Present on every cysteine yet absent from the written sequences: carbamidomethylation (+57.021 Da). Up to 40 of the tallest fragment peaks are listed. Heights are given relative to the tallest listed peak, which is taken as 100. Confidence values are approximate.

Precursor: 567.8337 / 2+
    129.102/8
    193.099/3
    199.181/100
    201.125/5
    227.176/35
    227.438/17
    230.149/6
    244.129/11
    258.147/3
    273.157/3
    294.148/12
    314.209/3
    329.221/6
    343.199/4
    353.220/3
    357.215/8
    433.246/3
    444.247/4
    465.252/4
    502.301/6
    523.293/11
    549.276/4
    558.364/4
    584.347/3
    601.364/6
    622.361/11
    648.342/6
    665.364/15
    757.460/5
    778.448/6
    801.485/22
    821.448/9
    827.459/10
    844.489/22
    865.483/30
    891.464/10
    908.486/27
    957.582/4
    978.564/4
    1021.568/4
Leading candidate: ILSGVVTK[Carbamyl]M[Oxidation]K, 85% / none of these, 15%
Calculated mass: 1133.6478 Da
Bond coverage: 6 of 9
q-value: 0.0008
Taxon: Homo sapiens
Annotation: {"y(1)-H2O+": 129.102, "a(2)+": 199.181, "internal LS": 201.125, "b(2)+": 227.176, "y(2)-CH4SO+": 230.149, "internal SGV": 244.129, "internal LSG": 258.147, "internal TK[Carbamyl]": 273.157, "y(2)+": 294.148, "b(3)+": 314.209, "internal SGVV": 343.199, "b(4)-H2O+": 353.220, "internal LSGV": 357.215, "y(3)+": 465.252, "y(4)-CH4SO+": 502.301, "y(4)-NH3+": 549.276, "y(5)-CH4SO+": 601.364, "y(5)-NH3+": 648.342, "y(5)+": 665.364, "y(7)-CH4SO+": 757.460, "y(7)+": 821.448, "y(8)-CH4SO+": 844.489, "y(8)-NH3+": 891.464, "y(8)+": 908.486, "y(9)+": 1021.568}

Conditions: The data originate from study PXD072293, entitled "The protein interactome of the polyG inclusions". This one is from Homo sapiens. The study identifies proteins associated with polyG intranuclear inclusions, relevant to neuronal intranuclear inclusion disease. HEK293T cells expressing nuclear-localized polyG–EGFP were lysed and the inclusions were purified by differential centrifugation and high-salt and sarcosyl washes, then analysed by proteomics. HEK293T nuclei treated with DNase/RNase, washed with 2 M NaCl and 4% sarcosyl, ultracentrifuged to an insoluble inclusion fraction; trypsin digestion; label-free LC-MS/MS. The sample: strain: HEK293T; material: cells; genotype: nuclear polyG-EGFP overexpression; treatment: transfection with polyG-EGFP plasmid; time: 48 hours post transfection; extract: purified sarcosyl-insoluble inclusion fraction. Proteins were subjected to digestion with trypsin. Instrument = timsTOF Pro; fragmentation = HCD.